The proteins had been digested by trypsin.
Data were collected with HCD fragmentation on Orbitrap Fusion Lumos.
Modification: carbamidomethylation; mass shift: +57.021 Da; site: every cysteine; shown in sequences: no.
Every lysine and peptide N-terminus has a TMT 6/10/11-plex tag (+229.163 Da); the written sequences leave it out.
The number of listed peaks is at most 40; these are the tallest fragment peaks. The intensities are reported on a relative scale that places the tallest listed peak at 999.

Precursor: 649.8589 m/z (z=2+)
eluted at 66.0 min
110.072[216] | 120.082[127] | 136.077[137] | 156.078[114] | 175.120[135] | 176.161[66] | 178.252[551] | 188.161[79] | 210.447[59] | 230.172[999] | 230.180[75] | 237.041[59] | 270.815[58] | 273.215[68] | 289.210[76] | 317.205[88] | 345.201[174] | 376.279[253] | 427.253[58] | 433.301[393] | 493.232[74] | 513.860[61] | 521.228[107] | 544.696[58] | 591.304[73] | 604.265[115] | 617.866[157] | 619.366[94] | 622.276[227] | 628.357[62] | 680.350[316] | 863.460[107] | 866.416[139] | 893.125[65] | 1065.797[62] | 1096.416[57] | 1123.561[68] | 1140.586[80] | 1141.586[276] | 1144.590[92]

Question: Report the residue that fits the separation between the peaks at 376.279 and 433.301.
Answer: The peaks are 57.022 apart, matching glycine (G) with residue mass 57.021.

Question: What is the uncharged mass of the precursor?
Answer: Neutral mass = 2 × (m/z − 1.00728) = 1297.703 Da.

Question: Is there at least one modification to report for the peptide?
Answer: No modifications to list.

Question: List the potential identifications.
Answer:
1. SFTDADGK (prob. 0.95)

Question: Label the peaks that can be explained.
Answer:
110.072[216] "unknown" | 120.082[127] "imm. F" | 136.077[137] "unknown" | 156.078[114] "unknown" | 175.120[135] "unknown" | 176.161[66] "unknown" | 178.252[551] "unknown" | 188.161[79] "unknown" | 210.447[59] "unknown" | 230.172[999] "tag ion" | 230.180[75] "unknown" | 237.041[59] "unknown" | 270.815[58] "unknown" | 273.215[68] "unknown" | 289.210[76] "a1+" | 317.205[88] "b1+" | 345.201[174] "unknown" | 376.279[253] "y1+" | 427.253[58] "unknown" | 433.301[393] "y2+" | 493.232[74] "unknown" | 513.860[61] "unknown" | 521.228[107] "unknown" | 544.696[58] "unknown" | 591.304[73] "unknown" | 604.265[115] "unknown" | 617.866[157] "unknown" | 619.366[94] "y4+" | 622.276[227] "unknown" | 628.357[62] "unknown" | 680.350[316] "b4+" | 863.460[107] "unknown" | 866.416[139] "b6+" | 893.125[65] "unknown" | 1065.797[62] "unknown" | 1096.416[57] "unknown" | 1123.561[68] "unknown" | 1140.586[80] "unknown" | 1141.586[276] "unknown" | 1144.590[92] "unknown"